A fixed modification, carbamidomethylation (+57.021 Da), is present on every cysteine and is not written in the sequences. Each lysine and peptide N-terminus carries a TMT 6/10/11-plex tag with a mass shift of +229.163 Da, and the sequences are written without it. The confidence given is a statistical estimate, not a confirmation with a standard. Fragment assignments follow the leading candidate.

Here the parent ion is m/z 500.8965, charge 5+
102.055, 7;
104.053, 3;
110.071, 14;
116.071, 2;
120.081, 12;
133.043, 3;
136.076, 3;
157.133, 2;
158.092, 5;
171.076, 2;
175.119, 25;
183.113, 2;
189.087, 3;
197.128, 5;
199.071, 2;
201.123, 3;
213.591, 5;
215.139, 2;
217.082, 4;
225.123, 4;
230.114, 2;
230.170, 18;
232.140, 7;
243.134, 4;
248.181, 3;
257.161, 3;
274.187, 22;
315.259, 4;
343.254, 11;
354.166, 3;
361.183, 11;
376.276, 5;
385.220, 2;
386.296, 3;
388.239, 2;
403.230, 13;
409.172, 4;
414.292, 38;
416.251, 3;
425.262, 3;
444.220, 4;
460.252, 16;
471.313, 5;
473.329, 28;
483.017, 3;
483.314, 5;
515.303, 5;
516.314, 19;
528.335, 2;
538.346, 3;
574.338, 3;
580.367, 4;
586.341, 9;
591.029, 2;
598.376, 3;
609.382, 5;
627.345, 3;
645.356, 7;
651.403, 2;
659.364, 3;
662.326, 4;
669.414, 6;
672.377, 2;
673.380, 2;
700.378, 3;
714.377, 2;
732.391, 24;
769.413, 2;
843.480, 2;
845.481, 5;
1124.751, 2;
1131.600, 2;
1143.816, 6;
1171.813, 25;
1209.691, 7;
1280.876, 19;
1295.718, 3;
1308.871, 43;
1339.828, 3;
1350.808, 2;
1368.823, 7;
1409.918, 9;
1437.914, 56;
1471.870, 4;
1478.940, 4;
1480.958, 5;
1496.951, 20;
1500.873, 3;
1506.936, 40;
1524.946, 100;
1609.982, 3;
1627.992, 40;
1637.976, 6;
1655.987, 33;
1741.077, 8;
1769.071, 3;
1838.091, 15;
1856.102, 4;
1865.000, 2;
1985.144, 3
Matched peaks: {"b7": 1524.946, "b6": 1437.914, "b5": 1308.871, "a8": 1627.992, "b7-H2O": 1506.936, "b8": 1655.987, "b4": 1171.813, "y1": 175.119, "y6": 732.391, "y2": 274.187, "a7": 1496.951, "y4": 516.314, "a5": 1280.876, "cleaved tag": 230.170, "b10-H2O": 1838.091, "imm H": 110.071, "y3": 403.230, "b1": 343.254, "a6": 1409.918, "a9": 1741.077, "y5": 645.356, "imm E": 102.055, "b8-H2O": 1637.976, "a4": 1143.816, "y1-NH3": 158.092, "EL-H2O internal": 225.123, "a1": 315.259, "ES internal": 217.082, "b10": 1856.102, "EL internal": 243.134, "b9": 1769.071, "IS internal": 201.123, "y2-NH3": 257.161, "b11": 1985.144, "ES-CO internal": 189.087, "imm M": 104.053, "y5-H2O": 627.345, "y3-H2O": 385.220, "EL-CO internal": 215.139, "IS-H2O internal": 183.113, "ES-H2O internal": 199.071, "y6-H2O": 714.377}
Candidates, best first:
1. LKNKHESMISELEVR (confidence 99%)
Formula: C101[13C]12H193N26[15N]3O31S
Calculated mass: 2499.4452 Da
Precursor mass error: +0.4 ppm
Intensity explained: 69%
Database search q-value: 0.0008
Protein: Myosin-11 (MYH11, P35749)
Protein's organism: Homo sapiens

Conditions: Source organism: Homo sapiens. Experimental condition: material: esophageal biopsy; multiplexed: Barrett's esophagus, paired adjacent normal and non-Barrett's control biopsies. Proteolytic enzyme: trypsin. The data come from Q Exactive HF-X. Fragment peaks have been charge-reduced to 1+ wherever their charge could be determined.